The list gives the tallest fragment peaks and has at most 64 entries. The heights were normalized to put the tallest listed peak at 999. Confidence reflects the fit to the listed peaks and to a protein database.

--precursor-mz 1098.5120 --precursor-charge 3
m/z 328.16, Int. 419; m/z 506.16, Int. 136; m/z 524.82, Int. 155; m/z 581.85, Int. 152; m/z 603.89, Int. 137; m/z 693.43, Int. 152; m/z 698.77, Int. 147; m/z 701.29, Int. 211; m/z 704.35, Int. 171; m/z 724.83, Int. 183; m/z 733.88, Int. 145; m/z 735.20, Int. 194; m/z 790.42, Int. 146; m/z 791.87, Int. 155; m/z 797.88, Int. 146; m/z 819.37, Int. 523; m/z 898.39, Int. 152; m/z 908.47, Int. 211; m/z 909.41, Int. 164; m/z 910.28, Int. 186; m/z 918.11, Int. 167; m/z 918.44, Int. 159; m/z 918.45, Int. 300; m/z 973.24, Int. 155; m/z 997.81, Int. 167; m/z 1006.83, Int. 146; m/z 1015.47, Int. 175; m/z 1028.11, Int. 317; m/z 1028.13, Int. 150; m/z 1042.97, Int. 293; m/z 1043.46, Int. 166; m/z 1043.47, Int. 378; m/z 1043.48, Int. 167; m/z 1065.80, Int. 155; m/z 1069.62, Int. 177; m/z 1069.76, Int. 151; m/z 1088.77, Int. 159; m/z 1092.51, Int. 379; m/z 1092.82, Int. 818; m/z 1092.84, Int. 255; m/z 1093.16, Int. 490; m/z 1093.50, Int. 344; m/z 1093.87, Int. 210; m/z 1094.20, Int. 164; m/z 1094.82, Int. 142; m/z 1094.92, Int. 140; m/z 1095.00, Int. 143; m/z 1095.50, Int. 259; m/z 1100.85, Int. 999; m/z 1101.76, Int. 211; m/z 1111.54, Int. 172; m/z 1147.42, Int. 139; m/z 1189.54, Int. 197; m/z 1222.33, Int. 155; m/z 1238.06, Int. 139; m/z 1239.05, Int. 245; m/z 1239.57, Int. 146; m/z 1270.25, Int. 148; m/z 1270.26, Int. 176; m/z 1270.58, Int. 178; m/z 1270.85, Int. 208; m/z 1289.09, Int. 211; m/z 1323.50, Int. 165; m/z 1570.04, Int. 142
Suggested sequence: VLDENFTVQYGTMTTTHSYTGDQMILDGR
ID confidence: good
Formula: C141H217N37O50S2 | Calculated mass: 3292.5016 Da | Mass error: +3.8 ppm | Intensity explained: 25% | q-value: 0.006
Peak labels: y(6) (704.35) | y(16)^2+ (898.39) | y(19)^2+ (1043.47) | y(22)^2+ (1238.06) | y(27)^3+ (1028.11) | y(28)^3+ (1065.80) | b(3) (328.16) | b(7) (819.37) | b(8) (918.45) | b(6)-NH3 (701.29) | p-H2O^3+ (1092.82)

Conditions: The sample under study is from Euglena gracilis. The sample: strain: NIES-48; material: cells; treatment: aerobic; medium: nitrogen-free modified Cramer-Myers medium pH 3.5; extract: K-epsilon-GG ubiquitin remnant peptide enrichment; method: timsTOF HT, 60 min gradient, DDA. enzyme=trypsin. Expect fragment mass errors of up to 0.5 m/z.